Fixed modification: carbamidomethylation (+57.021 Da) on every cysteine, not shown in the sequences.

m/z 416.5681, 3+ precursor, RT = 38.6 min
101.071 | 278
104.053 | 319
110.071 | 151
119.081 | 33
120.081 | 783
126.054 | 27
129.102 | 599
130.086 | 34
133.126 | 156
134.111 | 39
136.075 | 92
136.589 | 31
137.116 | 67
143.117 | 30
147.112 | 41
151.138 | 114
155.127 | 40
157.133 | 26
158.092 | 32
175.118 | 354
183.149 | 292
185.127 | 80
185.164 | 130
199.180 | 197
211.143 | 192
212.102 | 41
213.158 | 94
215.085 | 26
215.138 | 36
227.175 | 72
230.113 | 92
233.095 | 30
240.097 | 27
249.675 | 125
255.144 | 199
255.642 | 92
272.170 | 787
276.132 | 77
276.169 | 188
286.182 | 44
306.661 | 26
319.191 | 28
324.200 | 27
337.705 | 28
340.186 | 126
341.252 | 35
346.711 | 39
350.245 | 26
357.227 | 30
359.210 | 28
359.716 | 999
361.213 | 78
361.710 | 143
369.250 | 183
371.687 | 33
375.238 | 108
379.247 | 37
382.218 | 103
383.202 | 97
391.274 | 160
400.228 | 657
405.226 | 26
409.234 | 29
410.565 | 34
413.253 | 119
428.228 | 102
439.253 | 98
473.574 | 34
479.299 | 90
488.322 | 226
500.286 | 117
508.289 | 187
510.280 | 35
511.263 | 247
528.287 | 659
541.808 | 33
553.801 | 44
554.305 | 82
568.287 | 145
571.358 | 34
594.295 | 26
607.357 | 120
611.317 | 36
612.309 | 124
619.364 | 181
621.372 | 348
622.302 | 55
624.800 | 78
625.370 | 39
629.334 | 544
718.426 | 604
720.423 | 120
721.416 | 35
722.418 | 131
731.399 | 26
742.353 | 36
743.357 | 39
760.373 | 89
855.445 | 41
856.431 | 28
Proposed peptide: FKVLMTQQPR
How sure: 99%
Modified residues: none
Matched intensity: 49%
Protein: H/ACA ribonucleoprotein complex subunit 3 (NOP10, Q9NPE3)
Position in protein: 52-61
Order not shown by the fragments: F1-K2
Fragment ions:
| m/z | ion |
|---|---|
| 272.170 | y2 |
| 120.081 | imm F |
| 528.287 | y4 |
| 400.228 | y3 |
| 629.334 | y5 |
| 175.118 | y1 |
| 104.053 | imm M |
| 101.071 | imm Q |
| 511.263 | y4-NH3 |
| 488.322 | b4 |
| 255.144 | y2-NH3 |
| 276.169 | b2 |
| 619.364 | b5 |
| 185.164 | internal VL-CO |
| 612.309 | y5-NH3 |
| 375.238 | b3 |
| 382.218 | y3-H2O |
| 428.228 | y7-H2O^2 |
| 383.202 | y3-NH3 |
| 213.158 | internal VL |
| 230.113 | internal TQ |
| 760.373 | y6 |
| 212.102 | internal TQ-H2O |
| 855.445 | y7-H2O |
| 611.317 | y5-H2O |
| 341.252 | internal KVL |
| 510.280 | y4-H2O |
| 410.565 | precursor-H2O^3 |
| 541.808 | y9-H2O^2 |
| 371.687 | y6-H2O^2 |
| 158.092 | y1-NH3 |
| 136.589 | y2^2 |
| 357.227 | b3-H2O |
| 233.095 | internal MT |
| 856.431 | y7-NH3 |
| 306.661 | y5-NH3^2 |
| 215.085 | internal MT-H2O |

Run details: Organism of origin: Homo sapiens. Experimental condition: extract: whole proteome; method: triplex SILAC (light/medium/heavy), basic reversed-phase fractionation, Q Exactive; silac mix: light lenalidomide 1 uM, medium lenalidomide 10 uM, heavy DMSO; fraction: 16. Digestion protease: trypsin. The data were collected using HCD fragmentation.